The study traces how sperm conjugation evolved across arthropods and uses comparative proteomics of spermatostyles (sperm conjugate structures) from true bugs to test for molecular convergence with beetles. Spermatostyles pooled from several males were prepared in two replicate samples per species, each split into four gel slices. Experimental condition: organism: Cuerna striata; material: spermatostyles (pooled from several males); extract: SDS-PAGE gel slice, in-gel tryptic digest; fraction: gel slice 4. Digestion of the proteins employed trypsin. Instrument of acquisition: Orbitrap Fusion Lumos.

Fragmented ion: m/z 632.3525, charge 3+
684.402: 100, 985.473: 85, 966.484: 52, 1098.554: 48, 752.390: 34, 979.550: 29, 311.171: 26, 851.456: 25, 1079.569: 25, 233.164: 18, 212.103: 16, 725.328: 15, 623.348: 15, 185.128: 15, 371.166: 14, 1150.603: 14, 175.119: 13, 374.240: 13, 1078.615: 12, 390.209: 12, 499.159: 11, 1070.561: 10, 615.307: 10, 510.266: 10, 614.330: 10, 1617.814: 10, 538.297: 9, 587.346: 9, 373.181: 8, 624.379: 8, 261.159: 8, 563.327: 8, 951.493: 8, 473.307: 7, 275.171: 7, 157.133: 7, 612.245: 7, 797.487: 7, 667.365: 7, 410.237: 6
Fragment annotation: internal PN = 212.10; a2 = 233.16; b2 = 261.16; y2 = 275.17; internal PNV = 311.17; b3 = 374.24; internal PNVV = 410.24; y4 = 473.31; internal HMDD = 499.16; internal PNVVQ = 538.30; y5 = 587.35; b5 = 624.38; y6-NH3 = 667.37; y6 = 684.40; b13-H2O 2+ = 752.39; y7 = 797.49; b8 = 985.47; a9 = 1070.56; b9 = 1098.55
Ranking:
  LFLLHMDDILPNVVQK (99%)
PTMs: none
Monoisotopic mass: 1894.0386 Da
Mass error: -1.6 ppm
Protein match: Peptidase C45 hydrolase domain-containing protein (g.36661, A0A1B6EM68)
Measured neutral mass: 1894.036 Da
Stretches of unproven order: L1-F2, L4-H5, M6-D8, Q15-K16